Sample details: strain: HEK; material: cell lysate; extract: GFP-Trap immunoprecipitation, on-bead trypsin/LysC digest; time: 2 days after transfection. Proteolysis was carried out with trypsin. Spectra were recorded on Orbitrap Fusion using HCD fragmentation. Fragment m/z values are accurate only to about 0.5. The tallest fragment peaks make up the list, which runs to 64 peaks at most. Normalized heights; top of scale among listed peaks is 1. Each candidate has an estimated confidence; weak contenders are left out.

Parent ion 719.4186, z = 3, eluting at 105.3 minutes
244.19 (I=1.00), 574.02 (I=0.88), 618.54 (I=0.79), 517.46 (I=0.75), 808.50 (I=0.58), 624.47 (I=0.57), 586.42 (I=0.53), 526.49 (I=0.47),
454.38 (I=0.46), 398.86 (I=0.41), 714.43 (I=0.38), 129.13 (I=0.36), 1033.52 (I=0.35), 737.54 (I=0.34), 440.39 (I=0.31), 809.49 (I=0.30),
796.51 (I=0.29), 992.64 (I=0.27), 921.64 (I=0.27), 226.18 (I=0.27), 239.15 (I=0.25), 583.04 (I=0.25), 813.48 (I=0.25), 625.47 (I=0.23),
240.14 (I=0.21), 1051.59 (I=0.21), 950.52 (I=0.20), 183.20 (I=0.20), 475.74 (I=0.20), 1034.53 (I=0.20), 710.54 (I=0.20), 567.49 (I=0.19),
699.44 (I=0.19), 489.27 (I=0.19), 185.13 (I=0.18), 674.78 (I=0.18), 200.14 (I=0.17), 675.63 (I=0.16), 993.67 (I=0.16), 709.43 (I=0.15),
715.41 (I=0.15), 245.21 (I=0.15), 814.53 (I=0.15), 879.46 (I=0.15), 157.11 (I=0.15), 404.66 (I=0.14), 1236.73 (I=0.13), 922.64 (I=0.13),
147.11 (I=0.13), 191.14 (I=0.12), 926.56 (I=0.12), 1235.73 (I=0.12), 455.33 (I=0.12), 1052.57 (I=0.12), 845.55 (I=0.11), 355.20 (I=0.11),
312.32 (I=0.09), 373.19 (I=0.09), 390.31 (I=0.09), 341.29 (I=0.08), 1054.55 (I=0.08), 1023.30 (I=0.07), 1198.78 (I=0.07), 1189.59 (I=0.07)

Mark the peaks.
y1 +K: 147.11
y2 +P: 244.19
y4 +PI: 454.38
y5 +L: 567.49
y6 +G: 624.47
y7 +L: 737.54
y9 +IA: 921.64
y10 +A: 992.64
b3^2 +HVQ: 183.20
b6 +QTD: 709.43
b6^2: 355.20
b8 +VA: 879.46
b8^2: 440.39
b9 +A: 950.52
b9^2: 475.74
b10 +T: 1051.59
b10^2: 526.49
b11^2 +L: 583.04
b12 +A: 1235.73
b12^2: 618.54
b14^2 +IA: 710.54
y1-H2O: 129.13
y2-H2O: 226.18
b10-H2O: 1033.52
b10-H2O^2: 517.46
b11-H2O^2: 574.02
b7^2 or y8^2: 404.66
b13^2 or y14^2: 674.78
y8 or b7: 808.50
y4 13C: 455.33
y6 13C: 625.47
y9 13C: 922.64
y10 13C: 993.67
b10-H2O 13C: 1034.53
b10 13C: 1052.57

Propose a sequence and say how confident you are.
HVQQTDVAATLAIALGLPIPK (near certain, 99%)

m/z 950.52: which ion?
m/z 950.52 is b9: the first 9 residues (HVQQTDVAA), charge 1+.

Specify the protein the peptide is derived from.
GPI ethanolamine phosphate transferase 2, catalytic subunit (PIGG, Q5H8A4), residues 308 to 328.

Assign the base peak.
The signal at m/z 244.19 is annotated y2: the last 2 residues (PK), charge 1+.

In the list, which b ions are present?
b3, b6, b8, b9, b10, b11, b12 and b14.